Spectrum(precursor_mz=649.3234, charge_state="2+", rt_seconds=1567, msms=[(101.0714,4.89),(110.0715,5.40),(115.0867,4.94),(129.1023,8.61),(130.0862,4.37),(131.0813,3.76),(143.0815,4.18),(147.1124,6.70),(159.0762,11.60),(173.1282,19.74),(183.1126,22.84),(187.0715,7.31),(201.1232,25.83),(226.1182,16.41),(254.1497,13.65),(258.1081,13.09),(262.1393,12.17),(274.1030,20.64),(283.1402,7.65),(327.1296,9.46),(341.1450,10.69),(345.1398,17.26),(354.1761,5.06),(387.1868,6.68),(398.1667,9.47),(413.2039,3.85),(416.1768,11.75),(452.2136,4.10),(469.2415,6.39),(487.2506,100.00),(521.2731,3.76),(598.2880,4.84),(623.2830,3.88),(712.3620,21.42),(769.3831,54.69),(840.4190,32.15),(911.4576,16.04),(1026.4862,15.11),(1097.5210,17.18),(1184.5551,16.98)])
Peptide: ISADAAGPQPQDK (prob. 0.99)
Molecular formula: C54H88N16O21
Calculated mass: 1296.6310 Da
Matched intensity: 91%
Order not fixed by the main ion series: P8-Q9, P10-Q11
Fragment ions:
| m/z | ion |
|---|---|
| 147.11 | y1 |
| 262.14 | y2 |
| 487.25 | y4 |
| 712.36 | y6 |
| 769.38 | y7 |
| 840.42 | y8 |
| 911.46 | y9 |
| 1026.49 | y10 |
| 1097.52 | y11 |
| 1184.56 | y12 |
| 201.12 | b2 |
| 387.19 | b4 |
| 129.10 | y1-H2O |
| 130.09 | y1-NH3 |
| 469.24 | y4-H2O |
| 598.29 | y5-NH3 |
| 183.11 | b2-H2O |
| 254.15 | b3-H2O |
| 173.13 | a2 |
| 115.09 | int AA-CO |
| 131.08 | int SA-CO |
| 143.08 | int AA |
| 159.08 | int SA |
| 187.07 | int AD |
| 226.12 | int PQ |
| 258.11 | int ADA |
| 274.10 | int SAD |
| 283.14 | int GPQ |
| 341.15 | int PQD |
| 345.14 | int SADA |
| 354.18 | int QPQ |
| 101.07 | immonium Q |

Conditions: Taxon: Drosophila melanogaster. Digest: trypsin. The fragmentation method was HCD, and the measurements were made on Q Exactive.